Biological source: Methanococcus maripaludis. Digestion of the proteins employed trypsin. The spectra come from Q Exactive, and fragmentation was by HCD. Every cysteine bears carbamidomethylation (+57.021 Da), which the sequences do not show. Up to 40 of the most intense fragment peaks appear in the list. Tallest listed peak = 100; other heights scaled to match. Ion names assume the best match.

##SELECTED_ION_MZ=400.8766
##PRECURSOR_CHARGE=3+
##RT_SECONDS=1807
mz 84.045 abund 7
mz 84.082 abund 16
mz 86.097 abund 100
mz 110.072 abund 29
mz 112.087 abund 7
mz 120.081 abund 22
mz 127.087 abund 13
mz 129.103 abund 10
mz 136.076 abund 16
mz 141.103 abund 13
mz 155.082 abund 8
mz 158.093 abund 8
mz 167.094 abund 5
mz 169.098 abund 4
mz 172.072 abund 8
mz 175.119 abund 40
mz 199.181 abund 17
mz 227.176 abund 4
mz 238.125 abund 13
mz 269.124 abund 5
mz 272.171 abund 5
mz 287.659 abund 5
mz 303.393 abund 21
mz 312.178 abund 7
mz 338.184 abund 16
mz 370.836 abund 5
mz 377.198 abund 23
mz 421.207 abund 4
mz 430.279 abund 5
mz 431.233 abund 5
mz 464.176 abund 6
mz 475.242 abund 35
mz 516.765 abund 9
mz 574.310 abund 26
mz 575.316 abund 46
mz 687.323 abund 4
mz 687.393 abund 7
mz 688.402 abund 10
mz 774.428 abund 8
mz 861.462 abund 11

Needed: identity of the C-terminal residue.
R (arginine).

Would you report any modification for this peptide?
No, none to report.

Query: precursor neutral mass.
Applying (m/z − 1.00728) × 3 yields 1199.608 Da.

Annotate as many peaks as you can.
y1+ +R	175.119
y2+ +Y	338.184
y3+ +H	475.242
y3++	238.125
y4+ +V	574.310
y4++	287.659
y5+ +I	687.393
y6+ +S	774.428
y7+ +S	861.462
y7++	431.233
y9++ +GN	516.765
y10+++ +P	377.198
b2+ +AP	169.098
y1-NH3+	158.093
a2+	141.103
internal PG-CO	127.087
internal PG	155.082
internal GN	172.072
internal PGN	269.124
immonium L/I	86.097
immonium H	110.072
immonium R-NH3	112.087
immonium Y	136.076

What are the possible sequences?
{"APGNSSIVHYR": "99%"}